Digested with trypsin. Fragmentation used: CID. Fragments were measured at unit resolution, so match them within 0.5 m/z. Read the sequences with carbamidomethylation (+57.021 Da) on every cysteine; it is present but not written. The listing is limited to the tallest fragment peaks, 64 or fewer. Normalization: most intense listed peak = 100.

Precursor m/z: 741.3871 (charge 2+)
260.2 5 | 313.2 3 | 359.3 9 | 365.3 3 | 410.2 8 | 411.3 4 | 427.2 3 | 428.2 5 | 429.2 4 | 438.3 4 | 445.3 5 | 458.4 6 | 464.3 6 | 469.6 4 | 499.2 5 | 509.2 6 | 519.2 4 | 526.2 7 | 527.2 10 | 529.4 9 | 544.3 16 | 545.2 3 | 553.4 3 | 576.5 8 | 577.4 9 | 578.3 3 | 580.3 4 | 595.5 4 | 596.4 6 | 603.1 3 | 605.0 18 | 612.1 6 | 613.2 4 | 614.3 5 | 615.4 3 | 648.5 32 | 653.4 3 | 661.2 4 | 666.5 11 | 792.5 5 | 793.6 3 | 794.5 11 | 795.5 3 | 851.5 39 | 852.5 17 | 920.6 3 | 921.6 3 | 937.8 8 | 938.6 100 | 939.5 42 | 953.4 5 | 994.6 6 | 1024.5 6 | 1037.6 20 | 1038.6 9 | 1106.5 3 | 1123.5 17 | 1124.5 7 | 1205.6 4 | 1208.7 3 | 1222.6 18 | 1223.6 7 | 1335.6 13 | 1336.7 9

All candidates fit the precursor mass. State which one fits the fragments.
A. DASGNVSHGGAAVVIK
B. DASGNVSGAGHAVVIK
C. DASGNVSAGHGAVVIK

The answer is B. The counts of b and y ions that match are 21 for A, 23 for B and 21 for C.

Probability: 99%
Annotated peaks:
y2	260.2
b4-H2O	313.2
y3	359.3
b5-H2O	427.2
b5-NH3	428.2
b5	445.3
y4	458.4
b6-H2O	526.2
b6-NH3	527.2
y5	529.4
b6	544.3
b6 13C	545.2
y12++	576.5
y13++	605.0
b7-NH3	614.3
y14++	648.5
y6	666.5
y8	794.5
y8 13C	795.5
y9	851.5
y9 13C	852.5
y10-H2O	920.6
y10	938.6
y10 13C	939.5
b11	953.4
b12	1024.5
y11	1037.6
y11 13C	1038.6
b13-NH3	1106.5
b13	1123.5
b13 13C	1124.5
b14-NH3	1205.6
y13	1208.7
b14	1222.6
b14 13C	1223.6
b15	1335.6
b15 13C	1336.7